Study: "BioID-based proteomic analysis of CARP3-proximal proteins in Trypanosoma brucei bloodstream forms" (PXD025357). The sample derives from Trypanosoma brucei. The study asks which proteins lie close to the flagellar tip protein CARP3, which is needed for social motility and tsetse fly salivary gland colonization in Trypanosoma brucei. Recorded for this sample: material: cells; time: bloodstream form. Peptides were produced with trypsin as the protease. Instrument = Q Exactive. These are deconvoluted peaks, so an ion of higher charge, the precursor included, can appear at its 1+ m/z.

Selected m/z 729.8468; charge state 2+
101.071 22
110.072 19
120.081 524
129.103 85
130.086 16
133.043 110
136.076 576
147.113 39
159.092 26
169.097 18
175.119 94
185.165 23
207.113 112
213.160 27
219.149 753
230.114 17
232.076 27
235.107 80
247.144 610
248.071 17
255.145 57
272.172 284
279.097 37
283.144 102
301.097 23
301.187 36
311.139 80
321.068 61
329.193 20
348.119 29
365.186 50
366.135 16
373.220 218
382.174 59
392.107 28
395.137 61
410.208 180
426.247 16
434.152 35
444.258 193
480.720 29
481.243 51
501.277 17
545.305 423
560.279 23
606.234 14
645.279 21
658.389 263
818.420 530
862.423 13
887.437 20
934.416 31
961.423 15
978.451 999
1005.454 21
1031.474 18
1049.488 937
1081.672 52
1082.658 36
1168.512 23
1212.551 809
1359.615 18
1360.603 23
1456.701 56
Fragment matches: 175.119: y1 +R, 272.172: y2 +P, 373.220: y3 +T, 444.258: y4 +A, 545.305: y5 +T, 658.389: y6 +L, 818.420: y7 +C(cam), 978.451: y8 +C(cam), 1049.488: y9 +A, 1212.551: y10 +Y, 1359.615: y11 +F, 247.144: b2 +VF, 410.208: b3 +Y, 481.243: b4 +A, 255.145: y2-NH3, 426.247: y4-H2O, 961.423: y8-NH3, 480.720: y8-H2O(2+), 1031.474: y9-H2O, 219.149: a2, 207.113: int. YA-CO, 232.076: int. AC(cam), 235.107: int. YA, 283.144: int. FY-CO, 311.139: int. FY, 321.068: int. C(cam)C(cam), 382.174: int. FYA, 392.107: int. AC(cam)C(cam), 395.137: int. YAC(cam), 434.152: int. C(cam)C(cam)L, 120.081: immonium F, 133.043: immonium C(cam), 136.076: immonium Y
Top hit: VFYAC(cam)C(cam)LTATPR
Estimated confidence: 99%
Calculated monoisotopic mass: 1457.6795 Da; Precursor error: -0.3 ppm; Bonds covered: 11 of 11; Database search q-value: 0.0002; Source protein: Elongation factor 2 (Tb10.70.2650, Q38BE4)